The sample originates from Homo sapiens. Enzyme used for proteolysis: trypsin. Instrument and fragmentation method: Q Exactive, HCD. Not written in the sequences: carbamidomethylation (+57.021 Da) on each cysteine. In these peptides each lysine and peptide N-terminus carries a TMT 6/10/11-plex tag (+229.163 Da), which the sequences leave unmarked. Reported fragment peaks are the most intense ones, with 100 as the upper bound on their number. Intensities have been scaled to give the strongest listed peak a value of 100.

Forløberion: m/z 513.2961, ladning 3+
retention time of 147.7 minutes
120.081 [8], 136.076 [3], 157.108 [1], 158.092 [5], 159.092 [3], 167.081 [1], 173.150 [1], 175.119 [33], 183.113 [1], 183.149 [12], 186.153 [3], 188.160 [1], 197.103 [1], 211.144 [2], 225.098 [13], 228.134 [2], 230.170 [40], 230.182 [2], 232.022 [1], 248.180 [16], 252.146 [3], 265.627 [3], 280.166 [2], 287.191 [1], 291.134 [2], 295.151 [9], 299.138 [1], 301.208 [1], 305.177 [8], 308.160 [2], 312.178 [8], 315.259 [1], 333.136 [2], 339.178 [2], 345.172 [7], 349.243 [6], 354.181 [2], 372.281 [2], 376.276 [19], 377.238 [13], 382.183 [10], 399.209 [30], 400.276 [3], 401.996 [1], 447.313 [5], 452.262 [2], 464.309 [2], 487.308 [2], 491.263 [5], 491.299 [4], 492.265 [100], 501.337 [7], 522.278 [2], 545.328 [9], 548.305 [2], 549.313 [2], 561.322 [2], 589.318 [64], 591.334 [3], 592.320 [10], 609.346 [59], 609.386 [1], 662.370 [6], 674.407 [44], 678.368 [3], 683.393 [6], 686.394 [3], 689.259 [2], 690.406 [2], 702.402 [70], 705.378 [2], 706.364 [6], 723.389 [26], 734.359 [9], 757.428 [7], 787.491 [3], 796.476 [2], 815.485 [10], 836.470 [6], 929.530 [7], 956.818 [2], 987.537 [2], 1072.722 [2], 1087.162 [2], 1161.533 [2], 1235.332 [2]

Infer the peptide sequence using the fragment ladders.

The neutral mass is 1536.866 Da for the 3+ precursor at m/z 513.2961.

y series, read from the C-terminus, starting from water plus a proton (19.018):
y1 175.119: +156.101 = R
y2 312.178: +137.059 = H
y3 399.209: +87.031 = S
y5 609.346: +210.137 = maybe L/I + P; order not shown
y6 723.389: +114.043 = N
y7 836.470: +113.081 = L/I
Gap between the last y ion and the whole peptide (MH+): 701.40 = a stretch that the mass alone does not identify

b series (read from the N-terminus; start 1.007, a proton):
b1 377.238: +376.231 = F with the terminal +229.16
b2 492.265: +115.027 = D
b3 589.318: +97.053 = P
b4 702.402: +113.084 = L/I
b5 815.485: +113.083 = L/I
b6 929.530: +114.045 = N

What the steps support is FDPLLN(210.137 Da)SHR; they leave the rest open. I and L are not distinguished.

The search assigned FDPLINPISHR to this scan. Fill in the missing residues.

Gap 210.137 -> PI (210.137)
Calculated mass 1536.862 Da; observed 1536.866 Da.

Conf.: high
Labelled peaks: y1+ +R = 175.12 | y2+ +H = 312.18 | y3+ +S = 399.21 | y5+ +PI = 609.35 | y5++ = 305.18 | y6+ +N = 723.39 | y7+ +I = 836.47 | b1+ +F = 377.24 | b2+ +D = 492.27 | b3+ +P = 589.32 | b4+ +L = 702.40 | b5+ +I = 815.49 | b6+ +N = 929.53 | y1-H2O+ = 157.11 | y1-NH3+ = 158.09 | y2-NH3+ = 295.15 | y3-NH3+ = 382.18 | y5-H2O+ = 591.33 | y5-NH3+ = 592.32 | y6-H2O+ = 705.38 | y6-NH3+ = 706.36 | a1+ = 349.24 | a3+ = 561.32 | a4+ = 674.41 | a5+ = 787.49 | PL-CO internal = 183.15 | SH-CO internal = 197.10 | PL internal = 211.14 | SH internal = 225.10 | IN internal = 228.13 | imm. F = 120.08 | whole tag = 230.17